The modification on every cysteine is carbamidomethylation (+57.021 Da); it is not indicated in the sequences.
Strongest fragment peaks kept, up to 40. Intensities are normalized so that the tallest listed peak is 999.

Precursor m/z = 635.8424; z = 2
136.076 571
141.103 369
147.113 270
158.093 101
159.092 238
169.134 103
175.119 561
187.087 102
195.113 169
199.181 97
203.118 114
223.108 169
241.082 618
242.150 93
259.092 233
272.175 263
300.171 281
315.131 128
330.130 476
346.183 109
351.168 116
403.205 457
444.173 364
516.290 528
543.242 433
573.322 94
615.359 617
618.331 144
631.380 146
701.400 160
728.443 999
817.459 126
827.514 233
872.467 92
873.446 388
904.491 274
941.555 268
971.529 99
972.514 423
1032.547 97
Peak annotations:
y1: 175.119
y4: 346.183
y5: 403.205
y6: 516.290
y7: 615.359
y8: 728.443
y9: 827.514
y10: 941.555
b2: 259.092
b3: 330.130
b4: 444.173
b5: 543.242
y1-NH3: 158.093
b2-H2O: 241.082
internal-EAN: 315.131
Best hit: (ac)-SEANVLVIGGGGR, probability 0.99
Modifications: acetylation on the N-terminus; Chemical formula: C53H91N17O19; Monoisotopic mass: 1269.6677 Da; Cleavages seen: 9 of 12; Protein: Trifunctional purine biosynthetic protein adenosine-3 (A0A8R1WJ54); Residues: 2-14; Species: Bombyx mori; Order taken from the database: S1-E2

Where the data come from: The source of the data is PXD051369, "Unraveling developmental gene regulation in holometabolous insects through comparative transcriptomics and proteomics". Sample species: Bombyx mori. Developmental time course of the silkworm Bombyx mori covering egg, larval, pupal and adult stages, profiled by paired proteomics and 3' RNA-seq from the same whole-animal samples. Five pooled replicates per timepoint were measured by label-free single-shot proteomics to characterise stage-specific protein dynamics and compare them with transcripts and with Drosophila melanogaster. Experimental condition: material: whole animal; time: egg, freshly laid (white); stage: egg. Peptides were generated by digestion with trypsin. Instrument: Orbitrap Exploris 480, HCD.